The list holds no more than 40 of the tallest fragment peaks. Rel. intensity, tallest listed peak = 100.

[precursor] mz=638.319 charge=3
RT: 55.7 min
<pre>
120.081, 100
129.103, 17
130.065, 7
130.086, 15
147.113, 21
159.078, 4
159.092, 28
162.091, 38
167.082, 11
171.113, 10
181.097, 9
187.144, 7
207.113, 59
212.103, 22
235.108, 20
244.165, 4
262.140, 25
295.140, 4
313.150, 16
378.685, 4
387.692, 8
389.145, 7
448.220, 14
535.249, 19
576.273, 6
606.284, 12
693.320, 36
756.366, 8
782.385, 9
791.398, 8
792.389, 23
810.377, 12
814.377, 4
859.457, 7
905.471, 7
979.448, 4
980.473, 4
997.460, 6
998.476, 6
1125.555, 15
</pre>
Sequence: unassigned
Precursor neutral mass: 1911.935 Da

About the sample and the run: Sample origin: Arabidopsis thaliana. Experimental condition: material: seedlings, 3 days old; strain: Col-0; genotype: pACTIN2::FLAG-eL18y transgenic; extract: anti-FLAG immunoprecipitate; method: in-gel digest, nanoLC-MS/MS Q Exactive. Digestion enzyme: trypsin. Fragmentation was carried out by HCD.